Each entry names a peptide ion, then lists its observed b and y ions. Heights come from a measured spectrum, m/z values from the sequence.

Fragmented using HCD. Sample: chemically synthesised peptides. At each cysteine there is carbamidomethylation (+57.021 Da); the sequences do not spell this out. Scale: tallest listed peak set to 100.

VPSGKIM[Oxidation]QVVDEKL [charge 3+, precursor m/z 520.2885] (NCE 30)
132.102 47 y1
197.128 29 b2
260.197 44 y2
389.239 47 y3
415.735 9 y7^2+
429.231 21 b8^2+
469.277 6 b5
478.765 15 b9^2+
504.266 24 y4
585.813 12 b11^2+
603.335 24 y5
609.842 6 y10^2+
638.352 24 y11^2+
681.869 100 y12^2+
702.403 6 y6
714.382 12 b13^2+
730.395 88 y13^2+
830.462 6 y7
857.455 6 b8
956.523 9 b9
977.497 6 y8
1090.581 6 y9

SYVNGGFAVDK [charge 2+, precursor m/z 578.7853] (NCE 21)
147.113 7 y1
251.103 96 b2
262.140 29 y2
350.171 31 b3
361.208 11 y3
432.245 8 y4
453.738 29 y9^2+
464.214 7 b4
521.235 4 b5
535.269 6 y10^2+
578.257 50 b6
636.335 10 y6
693.357 36 y7
725.325 2 b7
796.362 4 b8
807.400 100 y8
895.431 8 b9
906.468 95 y9
1010.458 2 b10

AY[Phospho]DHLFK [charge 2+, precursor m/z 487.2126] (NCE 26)
147.113 85 y1
294.181 99 y2
315.074 55 b2
330.179 1 y5^2+
340.626 10 b5^2+
407.265 42 y3
414.160 2 b6^2+
430.101 36 b3
451.694 88 y6^2+
544.324 41 y4
567.160 78 b4
659.351 86 y5
680.244 100 b5
827.312 66 b6
902.381 43 y6

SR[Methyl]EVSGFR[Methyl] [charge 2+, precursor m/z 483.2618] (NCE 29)
189.135 63 y1
258.156 3 b2
387.199 9 b3
393.224 11 y3
439.746 3 y7^2+
480.257 47 y4
573.299 11 b5
579.325 42 y5
630.321 30 b6
708.367 100 y6
777.389 71 b7

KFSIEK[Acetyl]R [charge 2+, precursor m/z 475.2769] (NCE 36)
175.119 18 y1
276.171 7 b2
345.224 32 y2
474.267 9 y3
587.351 14 y4
674.383 100 y5
821.452 84 y6

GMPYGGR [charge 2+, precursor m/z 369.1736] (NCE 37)
175.119 23 y1
189.069 2 b2
232.140 3 y2
275.143 6 y5^2+
289.162 48 y3
452.225 100 y4
549.278 43 y5